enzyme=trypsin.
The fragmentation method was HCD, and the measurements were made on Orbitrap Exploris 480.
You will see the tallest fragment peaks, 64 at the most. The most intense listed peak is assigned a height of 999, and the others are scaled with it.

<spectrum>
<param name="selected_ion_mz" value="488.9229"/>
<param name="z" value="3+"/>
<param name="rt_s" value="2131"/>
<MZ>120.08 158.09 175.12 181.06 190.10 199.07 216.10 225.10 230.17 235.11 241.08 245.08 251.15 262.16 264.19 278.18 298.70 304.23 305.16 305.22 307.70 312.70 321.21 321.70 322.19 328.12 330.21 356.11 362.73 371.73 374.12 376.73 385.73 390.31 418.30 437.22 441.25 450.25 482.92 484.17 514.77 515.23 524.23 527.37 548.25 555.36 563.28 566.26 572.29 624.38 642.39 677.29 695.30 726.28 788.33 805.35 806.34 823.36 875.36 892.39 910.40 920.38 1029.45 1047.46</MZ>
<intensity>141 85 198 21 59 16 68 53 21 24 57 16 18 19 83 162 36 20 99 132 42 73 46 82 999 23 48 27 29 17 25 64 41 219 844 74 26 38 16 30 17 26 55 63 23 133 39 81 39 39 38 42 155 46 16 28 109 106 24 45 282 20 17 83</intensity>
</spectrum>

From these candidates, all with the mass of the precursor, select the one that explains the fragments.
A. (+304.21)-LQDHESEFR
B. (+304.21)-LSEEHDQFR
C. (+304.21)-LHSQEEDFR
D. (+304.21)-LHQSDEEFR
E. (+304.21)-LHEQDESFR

The answer is (+304.21)-LHSQEEDFR, option C. The matched b and y ions number 6 for A, 7 for B, 18 for C, 11 for D and 9 for E.

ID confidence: 99%
Fragment assignments:
m/z 120.08: imm. F
m/z 158.09: y1-NH3
m/z 175.12: y1
m/z 216.10: SQ internal
m/z 225.10: HS internal
m/z 245.08: ED internal
m/z 278.18: b2(2+)
m/z 305.16: y2-NH3
m/z 305.22: whole tag
m/z 312.70: b3-H2O(2+)
m/z 321.70: b3(2+)
m/z 322.19: y2
m/z 356.11: EED-H2O internal
m/z 374.12: EED internal
m/z 376.73: b4-H2O(2+)
m/z 385.73: b4(2+)
m/z 390.31: a1
m/z 418.30: b1
m/z 437.22: y3
m/z 441.25: b5-H2O(2+)
m/z 450.25: b5(2+)
m/z 482.92: parent-H2O(3+)
m/z 514.77: b6(2+)
m/z 515.23: y8-H2O(2+)
m/z 524.23: y8(2+)
m/z 527.37: a2
m/z 548.25: y4-H2O
m/z 555.36: b2
m/z 563.28: b7-H2O(2+)
m/z 566.26: y4
m/z 572.29: b7(2+)
m/z 624.38: b3-H2O
m/z 642.39: b3
m/z 677.29: y5-H2O
m/z 695.30: y5
m/z 805.35: y6-H2O
m/z 806.34: y6-NH3
m/z 823.36: y6
m/z 892.39: y7-H2O
m/z 910.40: y7
m/z 1029.45: y8-H2O
m/z 1047.46: y8